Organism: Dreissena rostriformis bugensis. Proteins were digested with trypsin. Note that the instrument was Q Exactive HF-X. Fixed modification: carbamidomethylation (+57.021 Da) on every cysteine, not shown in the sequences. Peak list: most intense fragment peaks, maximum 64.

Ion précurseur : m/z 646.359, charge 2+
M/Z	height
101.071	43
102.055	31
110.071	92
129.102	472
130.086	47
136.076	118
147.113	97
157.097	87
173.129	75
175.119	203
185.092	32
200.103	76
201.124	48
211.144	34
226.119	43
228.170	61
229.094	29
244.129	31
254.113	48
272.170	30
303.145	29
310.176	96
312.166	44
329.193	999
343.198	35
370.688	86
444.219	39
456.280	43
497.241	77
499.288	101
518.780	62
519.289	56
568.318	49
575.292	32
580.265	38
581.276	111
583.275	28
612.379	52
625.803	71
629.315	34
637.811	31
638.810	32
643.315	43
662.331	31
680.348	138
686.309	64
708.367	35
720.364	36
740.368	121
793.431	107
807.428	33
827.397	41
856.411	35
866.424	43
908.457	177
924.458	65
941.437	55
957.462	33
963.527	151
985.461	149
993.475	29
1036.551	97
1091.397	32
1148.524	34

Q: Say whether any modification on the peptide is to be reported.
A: Negative.

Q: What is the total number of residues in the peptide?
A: 12 residues in total.

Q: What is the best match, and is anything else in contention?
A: GVVKDIVHDPGR
Conf.: 99%
Close rivals: n/a

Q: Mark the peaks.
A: 175.119 y1 | 329.193 y3 | 444.219 y4 | 581.276 y5 | 680.348 y6 | 793.431 y7 | 908.457 y8 | 1036.551 y9 | 518.780 y9(2+) | 568.318 y10(2+) | 157.097 b2 | 499.288 b5 | 612.379 b6 | 963.527 b9 | 312.166 y3-NH3 | 662.331 y6-H2O | 129.102 a2 | 228.170 a3 | 244.129 internal KD | 343.198 internal VKD | 456.280 internal VKDI | 110.071 Imm-H